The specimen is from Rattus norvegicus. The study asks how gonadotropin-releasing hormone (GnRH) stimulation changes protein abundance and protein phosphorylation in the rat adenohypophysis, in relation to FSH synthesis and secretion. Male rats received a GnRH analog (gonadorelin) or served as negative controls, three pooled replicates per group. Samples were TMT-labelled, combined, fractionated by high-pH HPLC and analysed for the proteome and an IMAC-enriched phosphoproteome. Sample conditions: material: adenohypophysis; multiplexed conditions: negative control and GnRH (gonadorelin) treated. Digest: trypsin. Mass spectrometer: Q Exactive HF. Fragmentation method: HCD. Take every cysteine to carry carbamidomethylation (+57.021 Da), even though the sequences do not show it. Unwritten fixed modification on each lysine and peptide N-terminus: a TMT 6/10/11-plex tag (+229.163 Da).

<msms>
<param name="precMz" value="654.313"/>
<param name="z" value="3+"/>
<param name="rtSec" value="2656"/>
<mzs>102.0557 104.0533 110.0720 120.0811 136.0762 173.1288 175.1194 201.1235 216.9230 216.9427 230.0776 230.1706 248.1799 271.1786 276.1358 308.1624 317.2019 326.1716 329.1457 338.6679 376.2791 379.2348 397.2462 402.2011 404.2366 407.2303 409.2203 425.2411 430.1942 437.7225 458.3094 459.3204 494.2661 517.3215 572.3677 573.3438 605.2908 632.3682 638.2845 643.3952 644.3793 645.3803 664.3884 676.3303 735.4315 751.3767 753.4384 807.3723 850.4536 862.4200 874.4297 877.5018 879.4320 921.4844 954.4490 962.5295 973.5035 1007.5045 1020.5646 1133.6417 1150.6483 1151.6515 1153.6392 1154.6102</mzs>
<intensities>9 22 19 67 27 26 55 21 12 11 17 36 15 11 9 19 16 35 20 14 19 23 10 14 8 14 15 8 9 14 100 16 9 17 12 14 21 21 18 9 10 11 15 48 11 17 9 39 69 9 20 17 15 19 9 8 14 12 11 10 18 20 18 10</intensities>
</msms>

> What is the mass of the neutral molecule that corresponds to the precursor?
Subtract 1.00728 from the m/z and multiply the result by 3: 1959.917 Da.

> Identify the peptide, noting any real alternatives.
SCQAMFQQINDSFR, 0.99

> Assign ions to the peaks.
175.12: y1
409.22: y3
638.28: y5
751.38: y6
879.43: y7
1007.50: y8
317.20: b1
605.29: b3
676.33: b4
807.37: b5
954.45: b6
862.42: y7-NH3
430.19: internal INDS
104.05: imm. M
120.08: imm. F
230.17: tag ion